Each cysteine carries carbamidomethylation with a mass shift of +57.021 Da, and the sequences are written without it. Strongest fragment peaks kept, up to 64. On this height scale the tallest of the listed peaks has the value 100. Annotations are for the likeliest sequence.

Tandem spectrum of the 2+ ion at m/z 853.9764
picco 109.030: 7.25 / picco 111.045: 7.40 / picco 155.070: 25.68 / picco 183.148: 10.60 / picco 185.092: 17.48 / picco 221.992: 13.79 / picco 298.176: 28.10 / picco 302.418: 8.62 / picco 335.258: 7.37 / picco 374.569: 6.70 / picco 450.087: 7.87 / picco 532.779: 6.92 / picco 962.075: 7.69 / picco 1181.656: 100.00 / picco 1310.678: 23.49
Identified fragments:
1181.656  y11
185.092  b2 +SP
298.176  b3 +I
ID: SPIVEPGLEALLQQGR
Confidence: tentative
Runners-up: nothing close

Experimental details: The peptides come from proteins digested with trypsin. Data were collected on Orbitrap Fusion. Fragment m/z values are singly charged equivalents where a charge could be assigned, and as recorded otherwise.